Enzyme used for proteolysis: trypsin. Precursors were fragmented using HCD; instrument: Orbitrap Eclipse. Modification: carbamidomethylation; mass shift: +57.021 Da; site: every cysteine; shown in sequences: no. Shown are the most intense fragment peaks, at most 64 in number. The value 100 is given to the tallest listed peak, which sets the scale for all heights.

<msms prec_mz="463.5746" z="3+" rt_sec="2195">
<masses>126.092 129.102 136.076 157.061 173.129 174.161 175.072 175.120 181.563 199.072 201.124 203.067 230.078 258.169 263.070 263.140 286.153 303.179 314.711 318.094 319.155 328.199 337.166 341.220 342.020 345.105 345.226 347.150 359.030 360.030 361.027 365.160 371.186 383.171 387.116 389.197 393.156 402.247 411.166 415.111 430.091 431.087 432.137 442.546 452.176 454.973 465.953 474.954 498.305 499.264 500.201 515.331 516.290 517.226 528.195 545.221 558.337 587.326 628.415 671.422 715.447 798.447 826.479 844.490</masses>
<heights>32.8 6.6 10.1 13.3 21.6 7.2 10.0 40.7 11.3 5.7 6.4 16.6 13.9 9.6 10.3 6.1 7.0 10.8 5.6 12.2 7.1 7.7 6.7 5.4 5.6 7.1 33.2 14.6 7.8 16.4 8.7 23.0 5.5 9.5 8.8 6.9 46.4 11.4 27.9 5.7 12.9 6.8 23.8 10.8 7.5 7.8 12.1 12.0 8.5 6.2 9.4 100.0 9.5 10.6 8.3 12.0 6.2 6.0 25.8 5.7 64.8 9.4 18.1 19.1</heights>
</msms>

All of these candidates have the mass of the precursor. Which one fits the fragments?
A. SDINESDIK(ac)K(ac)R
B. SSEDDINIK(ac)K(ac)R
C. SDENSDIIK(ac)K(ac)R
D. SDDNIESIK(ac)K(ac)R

Answer D: SDDNIESIK(ac)K(ac)R.

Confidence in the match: 90%
Fragment assignments: 126.092: Imm-K(ac)-17, 173.129: internal SI-28, 175.072: a2, 175.120: y1, 201.124: internal SI, 203.067: b2, 230.078: internal DN, 258.169: y3^2, 314.711: y4^2, 318.094: b3, 328.199: y2-17, 341.220: internal K(ac)K(ac), 345.105: internal DDN, 345.226: y2, 415.111: b4-17, 432.137: b4, 498.305: y3-17, 515.331: y3, 517.226: a5, 528.195: b5-17, 545.221: b5, 628.415: y4, 715.447: y5, 826.479: y6-18, 844.490: y6